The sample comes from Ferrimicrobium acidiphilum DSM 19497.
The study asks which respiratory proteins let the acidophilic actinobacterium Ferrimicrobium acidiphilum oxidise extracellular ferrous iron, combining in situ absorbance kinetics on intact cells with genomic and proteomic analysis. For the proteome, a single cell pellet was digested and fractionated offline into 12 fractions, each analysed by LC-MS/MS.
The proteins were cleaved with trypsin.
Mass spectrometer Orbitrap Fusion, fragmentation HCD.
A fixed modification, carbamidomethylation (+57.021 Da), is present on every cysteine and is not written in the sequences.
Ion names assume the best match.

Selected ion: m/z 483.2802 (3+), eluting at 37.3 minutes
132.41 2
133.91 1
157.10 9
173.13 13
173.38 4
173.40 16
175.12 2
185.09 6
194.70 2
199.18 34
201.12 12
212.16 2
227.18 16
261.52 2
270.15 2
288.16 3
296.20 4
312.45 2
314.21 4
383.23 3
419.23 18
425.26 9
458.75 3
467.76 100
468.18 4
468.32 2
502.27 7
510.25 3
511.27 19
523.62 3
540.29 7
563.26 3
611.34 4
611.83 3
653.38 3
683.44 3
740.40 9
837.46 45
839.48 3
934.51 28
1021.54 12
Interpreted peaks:
- y1 +R, 175.12
- y3 +HI, 425.26
- y4 +D, 540.29
- y5 +I, 653.38
- y6 +S, 740.40
- y7 +P, 837.46
- y7++, 419.23
- y8 +P, 934.51
- y8++, 467.76
- y9 +S, 1021.54
- y9++, 511.27
- y11++ +SL, 611.34
- b2 +LL, 227.18
- b3 +S, 314.21
- y8-H2O++, 458.75
- y9-H2O++, 502.27
- b3-H2O, 296.20
- a2, 199.18
- internal SP-CO, 157.10
- internal LS-CO, 173.13
- internal SP, 185.09
- internal LS, 201.12
- internal SLS-H2O, 270.15
- internal SLS, 288.16
- internal PPSID, 510.25
Potential peptides:
1. LLSLSPPSIDHIR [very high]
Modified residues: none
Monoisotopic mass: 1446.8195 Da
Bond coverage: 10 of 12
Protein: Putative acetolactate synthase large subunit IlvX (ilvX1, A0A0D8FU94)
Protein positions: 468-480
Species: Ferrimicrobium acidiphilum
Residues the ladder does not order: H11-I12